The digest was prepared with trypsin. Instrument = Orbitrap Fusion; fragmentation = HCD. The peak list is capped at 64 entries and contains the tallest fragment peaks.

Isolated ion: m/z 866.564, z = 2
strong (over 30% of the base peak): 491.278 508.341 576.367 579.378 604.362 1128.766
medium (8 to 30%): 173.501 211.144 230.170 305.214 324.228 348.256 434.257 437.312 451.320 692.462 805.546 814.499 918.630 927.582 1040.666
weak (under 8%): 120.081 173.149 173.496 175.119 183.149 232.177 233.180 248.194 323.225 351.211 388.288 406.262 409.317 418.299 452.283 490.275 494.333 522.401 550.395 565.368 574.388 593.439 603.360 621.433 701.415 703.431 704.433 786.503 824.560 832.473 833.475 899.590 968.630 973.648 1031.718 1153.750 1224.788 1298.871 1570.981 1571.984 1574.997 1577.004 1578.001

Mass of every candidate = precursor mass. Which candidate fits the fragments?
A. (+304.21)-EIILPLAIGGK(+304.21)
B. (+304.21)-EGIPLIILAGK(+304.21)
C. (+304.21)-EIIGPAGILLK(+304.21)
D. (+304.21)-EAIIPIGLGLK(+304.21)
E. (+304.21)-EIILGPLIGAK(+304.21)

Best fit: B
Tally of matched b and y ions: 6 for A, 19 for B, 6 for C, 4 for D and 9 for E.

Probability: 0.99
Annotation: int(IP-CO) = 183.149, int(IP) = 211.144, whole tag = 305.214, int(IPL) = 324.228, a1 = 406.262, b1 = 434.257, int(IPLI) = 437.312, y1 = 451.320, b2 = 491.278, y2 = 508.341, int(PLIIL) = 550.395, a3 = 576.367, y3 = 579.378, b3 = 604.362, y9++ = 621.433, y4 = 692.462, b4 = 701.415, a5 = 786.503, y5 = 805.546, b5 = 814.499, a6 = 899.590, y6 = 918.630, b6 = 927.582, y7 = 1031.718, b7 = 1040.666, y8 = 1128.766, b8 = 1153.750, b9 = 1224.788, y10 = 1298.871